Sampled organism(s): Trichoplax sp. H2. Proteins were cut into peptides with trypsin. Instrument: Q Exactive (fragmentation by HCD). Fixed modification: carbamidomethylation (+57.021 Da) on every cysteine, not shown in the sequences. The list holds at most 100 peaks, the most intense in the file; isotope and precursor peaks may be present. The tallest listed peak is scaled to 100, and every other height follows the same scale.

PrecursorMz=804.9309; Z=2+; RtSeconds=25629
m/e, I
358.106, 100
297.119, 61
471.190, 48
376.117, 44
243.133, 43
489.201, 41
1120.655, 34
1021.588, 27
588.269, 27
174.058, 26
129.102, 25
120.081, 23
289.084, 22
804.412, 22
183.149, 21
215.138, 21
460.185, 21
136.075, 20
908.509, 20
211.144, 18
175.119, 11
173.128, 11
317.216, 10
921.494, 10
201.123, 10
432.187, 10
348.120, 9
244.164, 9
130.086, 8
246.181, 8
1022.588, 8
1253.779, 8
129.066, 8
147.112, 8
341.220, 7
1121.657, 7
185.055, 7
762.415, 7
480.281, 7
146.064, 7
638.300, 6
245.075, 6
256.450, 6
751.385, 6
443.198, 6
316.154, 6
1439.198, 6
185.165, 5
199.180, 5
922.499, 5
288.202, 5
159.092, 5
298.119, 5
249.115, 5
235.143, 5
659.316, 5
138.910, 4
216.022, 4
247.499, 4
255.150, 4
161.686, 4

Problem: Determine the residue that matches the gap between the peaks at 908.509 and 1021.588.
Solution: The match is leucine or isoleucine (L/I): gap 113.079, residue mass 113.084.

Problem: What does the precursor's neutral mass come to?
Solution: Subtract 1.00728 from the m/z and multiply the result by 2: 1607.847 Da.

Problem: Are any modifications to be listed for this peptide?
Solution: Yes, specifically acetylation on the N-terminus.

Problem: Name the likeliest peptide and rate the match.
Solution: [+42.0106]-MDSIVLDVTLYAVK
Assignment confidence: 99%
Other possibilities: none close

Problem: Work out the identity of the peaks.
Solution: y(1)-H2O at 129.102, y(1)-NH3 at 130.086, immonium Y at 136.075, a(1) at 146.064, y(1) at 147.112, int SI-CO at 173.128, b(1) at 174.058, int SI at 201.123, int TL at 215.138, y(2) at 246.181, b(2) at 289.084, y(3) at 317.216, a(3) at 348.120, b(3)-H2O at 358.106, b(3) at 376.117, b(4)-H2O at 471.190, y(4) at 480.281, b(4) at 489.201, b(5) at 588.269, y(8) at 908.509, y(9) at 1021.588, y(9) M+1 at 1022.588, y(10) at 1120.655, y(10) M+1 at 1121.657

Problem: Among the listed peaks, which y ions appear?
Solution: y1, y2, y3, y4, y8, y9 and y10.

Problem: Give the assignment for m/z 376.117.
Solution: The peak at m/z 376.117 is b(3): the first 3 residues (MDS), charge 1+.

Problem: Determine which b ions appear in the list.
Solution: b1, b2, b3, b4 and b5.

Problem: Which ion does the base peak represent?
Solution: m/z: 358.106 | Ion: b(3)-H2O | Description: the first 3 residues (MDS), charge 1+ after loss of water